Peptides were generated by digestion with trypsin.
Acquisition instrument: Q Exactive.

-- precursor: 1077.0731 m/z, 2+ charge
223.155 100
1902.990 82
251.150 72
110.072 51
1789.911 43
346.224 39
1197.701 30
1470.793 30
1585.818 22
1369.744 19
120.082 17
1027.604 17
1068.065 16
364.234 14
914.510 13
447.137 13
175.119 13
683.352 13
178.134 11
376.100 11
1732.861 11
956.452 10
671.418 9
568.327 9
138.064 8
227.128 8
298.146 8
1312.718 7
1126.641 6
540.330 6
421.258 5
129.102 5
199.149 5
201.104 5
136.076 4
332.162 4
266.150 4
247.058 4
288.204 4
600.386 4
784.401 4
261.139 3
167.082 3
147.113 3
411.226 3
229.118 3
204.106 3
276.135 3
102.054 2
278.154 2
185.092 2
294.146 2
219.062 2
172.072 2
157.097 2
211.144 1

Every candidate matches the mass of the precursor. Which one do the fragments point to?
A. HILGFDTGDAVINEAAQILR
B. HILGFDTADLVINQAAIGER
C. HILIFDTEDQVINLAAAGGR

Answer: A
b and y ions that find a matching peak: 22 for A, 13 for B and 5 for C.

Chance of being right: 99%
Ion assignments: 175.12 y1, 288.20 y2, 600.39 y5, 671.42 y6, 914.51 y8, 1027.60 y9, 1126.64 y10, 1197.70 y11, 1312.72 y12, 1369.74 y13, 1470.79 y14, 1585.82 y15, 1732.86 y16, 1789.91 y17, 1902.99 y18, 251.15 b2, 364.23 b3, 421.26 b4, 568.33 b5, 683.35 b6, 784.40 b7, 956.45 b9, 346.22 b3-H2O, 223.16 a2, 540.33 a5, 1068.07 prec-H2O(2+), 102.05 imm. E, 110.07 imm. H, 120.08 imm. F